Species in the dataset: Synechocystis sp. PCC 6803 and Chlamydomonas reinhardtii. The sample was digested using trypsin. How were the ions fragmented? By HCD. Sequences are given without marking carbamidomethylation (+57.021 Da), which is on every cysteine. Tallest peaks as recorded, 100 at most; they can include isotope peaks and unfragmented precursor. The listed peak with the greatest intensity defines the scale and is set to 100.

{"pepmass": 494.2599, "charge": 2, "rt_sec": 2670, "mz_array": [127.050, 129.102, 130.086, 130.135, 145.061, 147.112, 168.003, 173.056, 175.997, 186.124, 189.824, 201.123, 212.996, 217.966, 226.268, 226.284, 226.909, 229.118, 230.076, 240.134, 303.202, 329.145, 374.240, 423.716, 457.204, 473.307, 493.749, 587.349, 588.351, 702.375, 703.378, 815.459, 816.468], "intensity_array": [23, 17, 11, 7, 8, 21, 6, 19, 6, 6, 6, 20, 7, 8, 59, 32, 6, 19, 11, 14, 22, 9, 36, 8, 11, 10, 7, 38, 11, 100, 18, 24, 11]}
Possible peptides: {"GDLDNVAGVK": 0.99}
Modifications: none | Chemical formula: C41H70N12O16 | Monoisotopic mass: 986.5033 Da | Precursor error: +2.0 ppm | Intensity explained: 66% | Backbone bonds with an ion: 7 of 9 | Protein: Uncharacterized protein (CHLRE_09g405050v5, A0A2K3DCJ3) | Protein's organism: Chlamydomonas reinhardtii | Precursor neutral mass: 986.505 Da
Interpreted peaks: 147.112 y1, 303.202 y3, 374.240 y4, 473.307 y5, 587.349 y6, 702.375 y7, 815.459 y8, 173.056 b2, 129.102 y1-H2O, 130.086 y1-NH3, 145.061 a2, 201.123 internal DL-CO, 229.118 internal DL, 230.076 internal DN, 329.145 internal DNV, 588.351 y6 13C, 703.378 y7 13C, 816.468 y8 13C